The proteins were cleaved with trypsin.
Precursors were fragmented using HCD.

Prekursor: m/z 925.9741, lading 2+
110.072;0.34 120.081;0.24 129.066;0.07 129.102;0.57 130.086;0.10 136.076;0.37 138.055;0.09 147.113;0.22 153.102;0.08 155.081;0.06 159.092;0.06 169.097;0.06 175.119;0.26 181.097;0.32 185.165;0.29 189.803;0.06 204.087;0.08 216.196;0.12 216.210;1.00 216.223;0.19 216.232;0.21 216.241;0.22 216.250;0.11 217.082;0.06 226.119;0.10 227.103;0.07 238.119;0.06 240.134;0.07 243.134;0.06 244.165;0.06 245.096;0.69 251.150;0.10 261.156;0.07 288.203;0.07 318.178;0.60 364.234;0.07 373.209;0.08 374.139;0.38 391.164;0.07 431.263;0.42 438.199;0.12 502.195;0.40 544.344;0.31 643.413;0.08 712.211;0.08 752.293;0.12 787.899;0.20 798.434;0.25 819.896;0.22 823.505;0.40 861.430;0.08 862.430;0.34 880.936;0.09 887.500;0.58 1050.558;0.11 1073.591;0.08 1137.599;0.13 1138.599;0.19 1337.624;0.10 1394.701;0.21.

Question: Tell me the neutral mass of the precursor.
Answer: The calculation (m/z − 1.00728) × 2 returns 1849.934 Da.

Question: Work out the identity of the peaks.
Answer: 129.102: y1-H2O+, 130.086: y1-NH3+, 136.076: imm(Y), 147.113: y1+, 185.165: a2+, 261.156: y2+, 318.178: y3+, 374.139: int PM[+15.9949]E, 431.263: y4+, 502.195: int PM[+15.9949]EQ, 544.344: y5+, 643.413: y6+, 752.293: int PM[+15.9949]EQSY, 787.899: y14-CH4SO++, 819.896: y14++, 823.505: y8-CH4SO+, 887.500: y8+, 1050.558: y9+, 1137.599: y10+, 1394.701: y12+

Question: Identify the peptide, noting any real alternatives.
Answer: IVPM[+15.9949]EQSYPM[+15.9949]VLLGNK
Certainty: confident, 99%